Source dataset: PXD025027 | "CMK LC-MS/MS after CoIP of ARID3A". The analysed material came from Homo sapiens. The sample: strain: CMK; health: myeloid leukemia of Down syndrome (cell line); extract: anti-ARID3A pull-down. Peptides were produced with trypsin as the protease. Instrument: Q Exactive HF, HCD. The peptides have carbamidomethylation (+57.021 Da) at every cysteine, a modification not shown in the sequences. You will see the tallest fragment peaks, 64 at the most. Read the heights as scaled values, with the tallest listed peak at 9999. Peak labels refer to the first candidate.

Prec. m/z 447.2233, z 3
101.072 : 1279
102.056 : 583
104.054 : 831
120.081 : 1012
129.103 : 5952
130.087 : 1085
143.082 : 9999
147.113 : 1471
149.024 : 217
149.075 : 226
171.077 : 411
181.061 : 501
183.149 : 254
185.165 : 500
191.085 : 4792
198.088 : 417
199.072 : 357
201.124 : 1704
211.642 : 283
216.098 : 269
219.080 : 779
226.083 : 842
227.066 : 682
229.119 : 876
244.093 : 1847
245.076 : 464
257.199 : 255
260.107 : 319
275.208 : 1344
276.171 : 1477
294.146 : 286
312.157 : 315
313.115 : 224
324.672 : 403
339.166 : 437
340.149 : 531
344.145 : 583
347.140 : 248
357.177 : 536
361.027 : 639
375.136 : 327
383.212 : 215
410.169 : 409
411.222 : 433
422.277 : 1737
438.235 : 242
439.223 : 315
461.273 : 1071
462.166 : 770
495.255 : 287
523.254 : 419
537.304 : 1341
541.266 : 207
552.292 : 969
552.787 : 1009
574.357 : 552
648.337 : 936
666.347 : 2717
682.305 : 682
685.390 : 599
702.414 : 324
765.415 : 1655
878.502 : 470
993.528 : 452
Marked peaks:
101.072  imm. Q
102.056  imm. E
104.054  imm. M
120.081  imm. F
129.103  y(1)-H2O
130.087  y(1)-NH3
147.113  y(1)
191.085  a(2)
211.642  y(3) 2+
219.080  b(2)
257.199  y(2)-H2O
275.208  y(2)
324.672  y(5)-H2O 2+
344.145  int(VED)
347.140  b(3)
357.177  int(QDL)
375.136  int(MQD)
383.212  y(6) 2+
422.277  y(3)
462.166  b(4)
537.304  y(4)
552.292  y(9)-H2O 2+
552.787  y(9)-NH3 2+
648.337  y(5)-H2O
666.347  y(5)
765.415  y(6)
878.502  y(7)
993.528  y(8)
Leading candidate: SMQDLVEDFKK
Certainty: 99%
Elemental formula: C58H94N14O20S | Error: -0.7 ppm | Share of listed intensity explained: 54% | Bonds covered: 9 of 10 | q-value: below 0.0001 | Taxon: Homo sapiens | Measured neutral mass: 1338.648 Da